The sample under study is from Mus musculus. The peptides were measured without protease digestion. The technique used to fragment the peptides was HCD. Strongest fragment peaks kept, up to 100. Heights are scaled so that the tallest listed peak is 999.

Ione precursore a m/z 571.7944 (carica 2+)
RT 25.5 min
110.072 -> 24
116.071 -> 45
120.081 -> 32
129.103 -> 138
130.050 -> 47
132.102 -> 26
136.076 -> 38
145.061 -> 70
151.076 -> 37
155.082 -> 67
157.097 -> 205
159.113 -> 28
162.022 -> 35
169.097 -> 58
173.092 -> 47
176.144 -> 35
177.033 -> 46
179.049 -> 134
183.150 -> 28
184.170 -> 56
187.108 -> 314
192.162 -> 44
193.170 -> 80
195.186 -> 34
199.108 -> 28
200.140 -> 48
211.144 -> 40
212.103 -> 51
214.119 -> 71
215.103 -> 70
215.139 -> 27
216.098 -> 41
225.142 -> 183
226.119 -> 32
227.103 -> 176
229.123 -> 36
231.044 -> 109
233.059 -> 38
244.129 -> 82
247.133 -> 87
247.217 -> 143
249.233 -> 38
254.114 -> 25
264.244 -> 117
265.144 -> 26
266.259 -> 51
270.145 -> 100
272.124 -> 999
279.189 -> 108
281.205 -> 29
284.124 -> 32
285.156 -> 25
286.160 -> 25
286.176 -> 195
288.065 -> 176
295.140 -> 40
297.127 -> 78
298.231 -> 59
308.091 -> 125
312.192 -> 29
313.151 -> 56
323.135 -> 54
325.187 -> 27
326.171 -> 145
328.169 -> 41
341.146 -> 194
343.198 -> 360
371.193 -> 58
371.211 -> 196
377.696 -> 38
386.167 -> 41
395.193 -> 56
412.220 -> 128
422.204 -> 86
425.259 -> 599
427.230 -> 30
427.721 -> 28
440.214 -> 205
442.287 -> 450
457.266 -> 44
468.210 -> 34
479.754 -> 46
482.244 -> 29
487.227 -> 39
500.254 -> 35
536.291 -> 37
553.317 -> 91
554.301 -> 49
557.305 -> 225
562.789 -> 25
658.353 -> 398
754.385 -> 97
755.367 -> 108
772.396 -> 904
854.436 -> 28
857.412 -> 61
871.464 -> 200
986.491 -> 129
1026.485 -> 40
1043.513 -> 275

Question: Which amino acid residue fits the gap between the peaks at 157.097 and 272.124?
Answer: With a residue mass of 115.027, aspartate (D) matches the gap of 115.027.

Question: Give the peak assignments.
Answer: a2+ at 129.103; y1+ at 132.102; internal PG at 155.082; b2+ at 157.097; internal DV-CO at 187.108; internal VN at 214.119; internal DV at 215.103; internal NT at 216.098; a3+ at 244.129; b3-H2O+ at 254.114; b3+ at 272.124; y3+ at 286.176; a4+ at 343.198; b4+ at 371.193; y7-H2O++ at 377.696; internal GDVN at 386.167; y8-H2O++ at 427.230; y8-NH3++ at 427.721; b5-NH3+ at 468.210; internal NTDR at 487.227; y5+ at 557.305; p-H2O++ at 562.789; y6+ at 658.353; y7-H2O+ at 754.385; y7-NH3+ at 755.367; y7+ at 772.396; y8-NH3+ at 854.436; b8+ at 857.412; y8+ at 871.464; y9+ at 986.491; y10-NH3+ at 1026.485; y10+ at 1043.513

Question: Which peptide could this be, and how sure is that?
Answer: VGDVNTDRPGL
Estimated probability: 0.99

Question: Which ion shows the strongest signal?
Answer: m/z: 272.124 | Ion: b3+ | Description: the first 3 residues (VGD), charge 1+

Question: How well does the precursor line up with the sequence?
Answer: We calculate m/z 571.7937, so the error is +1.3 ppm.